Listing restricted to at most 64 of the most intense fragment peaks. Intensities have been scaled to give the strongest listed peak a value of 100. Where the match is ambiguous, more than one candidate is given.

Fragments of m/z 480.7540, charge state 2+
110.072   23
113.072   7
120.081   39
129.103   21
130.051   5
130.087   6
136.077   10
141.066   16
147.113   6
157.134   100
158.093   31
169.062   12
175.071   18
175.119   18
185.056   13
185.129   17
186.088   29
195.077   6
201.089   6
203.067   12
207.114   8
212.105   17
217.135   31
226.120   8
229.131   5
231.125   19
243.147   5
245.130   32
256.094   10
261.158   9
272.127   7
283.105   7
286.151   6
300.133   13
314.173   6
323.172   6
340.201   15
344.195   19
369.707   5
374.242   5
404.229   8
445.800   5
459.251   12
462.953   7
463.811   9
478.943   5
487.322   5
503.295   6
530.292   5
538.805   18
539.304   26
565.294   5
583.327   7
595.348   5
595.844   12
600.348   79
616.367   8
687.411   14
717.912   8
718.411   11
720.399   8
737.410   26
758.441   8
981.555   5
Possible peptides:
  DSAAELLNK: 90%
Precursor error: +1.1 ppm; Matched intensity: 15%; Cleavages seen: 7 of 8; From protein: Methionyl-tRNA formyltransferase, mitochondrial (FMT1, P32785); Protein's organism: Saccharomyces cerevisiae; Observed mass: 959.493 Da
Labelled peaks:
129.103: y1-H2O+
130.087: y1-NH3+
147.113: y1+
175.071: a2+
185.056: b2-H2O+
203.067: b2+
243.147: y2-H2O+
256.094: b3-H2O+
261.158: y2+
374.242: y3+
487.322: y4+
616.367: y5+
687.411: y6+
758.441: y7+
Likely interfering peptide: AINANPFLPNKHPVTQR [z=4] - y1+ 175.119, b2+ 185.129, y3+ 404.229, y4+ 503.295, y5+ 600.348, y6+ 737.410

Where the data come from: Organism: Saccharomyces cerevisiae. Sample conditions: material: mitochondria; genotype: wild type; method: Orbitrap Exploris 480, DDA positive mode. The digesting enzyme was trypsin. Fragmentation technique: HCD.